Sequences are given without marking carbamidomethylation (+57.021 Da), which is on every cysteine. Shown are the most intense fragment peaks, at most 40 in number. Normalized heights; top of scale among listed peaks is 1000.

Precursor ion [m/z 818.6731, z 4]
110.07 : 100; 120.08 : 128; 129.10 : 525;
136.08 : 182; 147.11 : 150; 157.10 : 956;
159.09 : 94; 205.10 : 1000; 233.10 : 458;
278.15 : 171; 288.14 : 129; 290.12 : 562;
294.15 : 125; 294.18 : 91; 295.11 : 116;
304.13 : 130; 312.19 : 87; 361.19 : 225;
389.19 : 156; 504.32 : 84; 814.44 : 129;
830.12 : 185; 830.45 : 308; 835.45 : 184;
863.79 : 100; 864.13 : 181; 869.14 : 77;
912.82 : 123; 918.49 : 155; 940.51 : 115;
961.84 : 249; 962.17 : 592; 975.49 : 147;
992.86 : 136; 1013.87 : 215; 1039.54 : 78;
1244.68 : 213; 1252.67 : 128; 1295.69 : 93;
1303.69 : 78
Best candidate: TMGVM(+15.99)FTPLTVKYAYYDTERIGVDLIMK (probable)
Precursor error: +7.8 ppm
Protein match: Eukaryotic translation initiation factor 3 subunit F (EIF3F, O00303)
Residues whose order the peaks leave open: T1-M2, P8-V11, Y13-D24
Peak assignments:
- imm. F, 120.08
- y1-H2O, 129.10
- imm. Y, 136.08
- y1, 147.11
- internal GV, 157.10
- a2, 205.10
- b2, 233.10
- y2, 278.15
- internal MGV, 288.14
- b3, 290.12
- internal TPL-H2O, 294.18
- internal M(+15.99)F, 295.11
- internal GVM(+15.99), 304.13
- internal TPL, 312.19
- a4, 361.19
- b4, 389.19
- y4, 504.32
- y21^3+, 830.12
- y21^3+ M+1, 830.45
- y22^3+, 863.79
- y22^3+ M+1, 864.13
- y23^3+, 912.82
- y16^2+, 975.49
- y26^3+, 1013.87
- y17^2+, 1039.54
- y21^2+, 1244.68

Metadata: Derived from Homo sapiens. Digestion of the proteins employed trypsin. Fragmentation was done with HCD.